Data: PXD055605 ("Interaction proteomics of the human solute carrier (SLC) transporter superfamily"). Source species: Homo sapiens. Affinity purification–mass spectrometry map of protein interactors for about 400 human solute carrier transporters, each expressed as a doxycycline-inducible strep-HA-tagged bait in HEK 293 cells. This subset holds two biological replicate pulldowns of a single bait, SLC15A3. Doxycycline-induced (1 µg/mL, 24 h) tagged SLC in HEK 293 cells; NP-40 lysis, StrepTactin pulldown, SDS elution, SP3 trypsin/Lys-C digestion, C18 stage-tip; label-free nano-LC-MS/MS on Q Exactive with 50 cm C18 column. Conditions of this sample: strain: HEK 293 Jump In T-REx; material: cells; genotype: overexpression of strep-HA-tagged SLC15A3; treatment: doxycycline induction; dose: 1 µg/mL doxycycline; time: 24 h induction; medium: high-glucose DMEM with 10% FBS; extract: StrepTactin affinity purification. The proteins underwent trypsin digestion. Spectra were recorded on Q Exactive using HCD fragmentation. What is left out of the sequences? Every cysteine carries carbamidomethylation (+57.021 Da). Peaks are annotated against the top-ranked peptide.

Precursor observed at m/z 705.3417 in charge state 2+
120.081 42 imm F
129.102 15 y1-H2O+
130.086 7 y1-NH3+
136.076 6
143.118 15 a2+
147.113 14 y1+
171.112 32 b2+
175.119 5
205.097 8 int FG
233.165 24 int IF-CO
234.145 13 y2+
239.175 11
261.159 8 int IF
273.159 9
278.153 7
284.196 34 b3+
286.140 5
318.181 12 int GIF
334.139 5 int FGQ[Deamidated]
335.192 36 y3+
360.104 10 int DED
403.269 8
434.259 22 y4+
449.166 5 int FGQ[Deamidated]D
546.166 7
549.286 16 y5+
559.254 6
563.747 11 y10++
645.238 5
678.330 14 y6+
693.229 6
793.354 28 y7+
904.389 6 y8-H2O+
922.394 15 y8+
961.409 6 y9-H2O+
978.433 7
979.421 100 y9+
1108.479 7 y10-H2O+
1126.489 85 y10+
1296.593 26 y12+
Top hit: IGIFGQ[Deamidated]DEDVTSK
Confidence: very high
Other possibilities: n/a
Elemental formula: C61H96N14O24
Theoretical neutral mass: 1408.6722 Da
Share of listed intensity explained: 88%
Bond coverage: 12 of 12
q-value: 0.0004
Order not fixed by the main ion series: none